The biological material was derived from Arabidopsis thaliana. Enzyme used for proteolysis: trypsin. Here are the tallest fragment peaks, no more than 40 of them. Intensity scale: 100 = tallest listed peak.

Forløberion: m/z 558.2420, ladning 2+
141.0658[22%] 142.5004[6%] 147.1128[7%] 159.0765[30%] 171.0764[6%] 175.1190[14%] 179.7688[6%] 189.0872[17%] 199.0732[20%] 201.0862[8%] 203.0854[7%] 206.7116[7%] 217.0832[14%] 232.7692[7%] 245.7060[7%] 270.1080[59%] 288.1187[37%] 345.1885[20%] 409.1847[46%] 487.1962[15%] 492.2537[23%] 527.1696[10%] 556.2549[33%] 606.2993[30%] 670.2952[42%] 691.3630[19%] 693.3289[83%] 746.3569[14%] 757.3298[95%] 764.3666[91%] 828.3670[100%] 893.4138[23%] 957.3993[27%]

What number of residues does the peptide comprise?
Its length is 10 residues.

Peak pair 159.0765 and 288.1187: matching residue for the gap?
The gap amounts to 129.0422; the matching residue is glutamate (E) at residue mass 129.0426.

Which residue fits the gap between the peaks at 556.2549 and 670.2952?
The peaks are 114.0403 apart, matching asparagine (N) with residue mass 114.0429.

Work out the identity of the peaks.
- 175.1190: y1+ +R
- 409.1847: y3+ +SM[Oxidation]
- 556.2549: y4+ +F
- 670.2952: y5+ +N
- 757.3298: y6+ +S
- 828.3670: y7+ +A
- 159.0765: b2+ +AS
- 288.1187: b3+ +E
- 345.1885: y3-CH4SO+
- 492.2537: y4-CH4SO+
- 606.2993: y5-CH4SO+
- 693.3289: y6-CH4SO+
- 764.3666: y7-CH4SO+
- 893.4138: y8-CH4SO+
- 141.0658: b2-H2O+
- 270.1080: b3-H2O+
- 189.0872: internal SE-CO
- 199.0732: internal SE-H2O
- 201.0862: internal EA
- 217.0832: internal SE

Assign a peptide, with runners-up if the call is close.
* ASEASNFSM[Oxidation]R: 99%

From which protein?
Probable alpha,alpha-trehalose-phosphate synthase [UDP-forming] 7 (TPS7, Q9LMI0), residues 836 to 845.

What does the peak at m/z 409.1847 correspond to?
The peak at m/z 409.1847 is the ion y3+, which here means the last 3 residues (SMR), charge 1+.

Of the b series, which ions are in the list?
b2 and b3.

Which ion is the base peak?
The ion y7+ gives the peak at m/z 828.3670; it corresponds to the last 7 residues (ASNFSMR), charge 1+.